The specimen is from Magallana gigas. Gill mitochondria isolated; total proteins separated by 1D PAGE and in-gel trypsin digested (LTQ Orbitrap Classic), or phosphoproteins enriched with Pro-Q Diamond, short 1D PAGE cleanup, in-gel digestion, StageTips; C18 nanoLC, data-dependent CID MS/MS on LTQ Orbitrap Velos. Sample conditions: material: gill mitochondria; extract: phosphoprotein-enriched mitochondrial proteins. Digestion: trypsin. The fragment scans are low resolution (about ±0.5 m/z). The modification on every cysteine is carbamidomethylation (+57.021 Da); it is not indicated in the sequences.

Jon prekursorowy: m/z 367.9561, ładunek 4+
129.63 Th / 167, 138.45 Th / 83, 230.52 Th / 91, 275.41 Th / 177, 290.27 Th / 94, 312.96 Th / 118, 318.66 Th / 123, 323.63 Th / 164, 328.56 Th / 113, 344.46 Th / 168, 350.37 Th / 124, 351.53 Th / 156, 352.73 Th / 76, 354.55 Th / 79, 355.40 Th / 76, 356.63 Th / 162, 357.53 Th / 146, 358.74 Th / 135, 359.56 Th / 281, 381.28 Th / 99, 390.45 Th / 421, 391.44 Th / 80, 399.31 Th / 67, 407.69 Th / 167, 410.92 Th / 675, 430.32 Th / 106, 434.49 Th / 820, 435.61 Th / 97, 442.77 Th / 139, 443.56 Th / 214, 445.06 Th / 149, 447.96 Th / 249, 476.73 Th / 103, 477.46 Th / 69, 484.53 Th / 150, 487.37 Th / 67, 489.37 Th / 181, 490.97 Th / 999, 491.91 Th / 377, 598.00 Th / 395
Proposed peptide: HHVIHDQLVDKK
Conf.: almost certain
Mods: none; Formula: C65H105N21O18; Error: +0.4 ppm; Cleavages seen: 7 of 11; Order not shown by the fragments: H2-I4, D6-Q7
Peaks accounted for: 138.45 (b2^2 or y2^2); 275.41 (y2); 312.96 (b5^2); 328.56 (y8^3); 390.45 (y3); 391.44 (y3 M+1); 434.49 (b7^2); 445.06 (y11^3); 487.37 (b4); 489.37 (y4); 490.97 (b8^2); 598.00 (y10^2 or b10^2)